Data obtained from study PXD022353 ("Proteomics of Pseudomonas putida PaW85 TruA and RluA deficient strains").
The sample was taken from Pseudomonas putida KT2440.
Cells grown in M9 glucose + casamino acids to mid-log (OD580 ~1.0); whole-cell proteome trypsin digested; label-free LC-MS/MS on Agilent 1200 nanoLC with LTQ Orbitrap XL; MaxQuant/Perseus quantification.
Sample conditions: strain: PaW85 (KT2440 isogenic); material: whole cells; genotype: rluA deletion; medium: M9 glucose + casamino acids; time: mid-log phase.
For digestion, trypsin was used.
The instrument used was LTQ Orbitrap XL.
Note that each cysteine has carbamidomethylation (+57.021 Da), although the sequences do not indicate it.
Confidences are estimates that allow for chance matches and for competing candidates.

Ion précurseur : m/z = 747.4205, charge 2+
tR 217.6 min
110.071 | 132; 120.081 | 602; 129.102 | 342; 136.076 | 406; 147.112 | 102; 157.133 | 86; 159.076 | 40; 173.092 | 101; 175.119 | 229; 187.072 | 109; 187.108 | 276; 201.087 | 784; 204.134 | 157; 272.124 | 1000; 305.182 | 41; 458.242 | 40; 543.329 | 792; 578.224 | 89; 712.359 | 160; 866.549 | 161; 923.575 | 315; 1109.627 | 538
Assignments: 147.112 is y1, 543.329 is y4, 866.549 is y7, 923.575 is y8, 1109.627 is y10, 201.087 is b2, 272.124 is b3, 129.102 is y1-H2O, 173.092 is a2, 159.076 is int GE-CO, 187.072 is int GE
Proposed peptide: AEALGEGPILPWLK
Estimated confidence: 99%
Modifications: none | Chemical formula: C71H112N16O19 | Intensity explained: 66% | Source protein: Carbon-nitrogen hydrolase family protein (PP_0939, Q88PB1) | Protein positions: 56-69 | Species: Pseudomonas putida | Measured neutral mass: 1492.826 Da | Order not fixed by the main ion series: A1-E2, G5-E6, P8-L10, P11-L13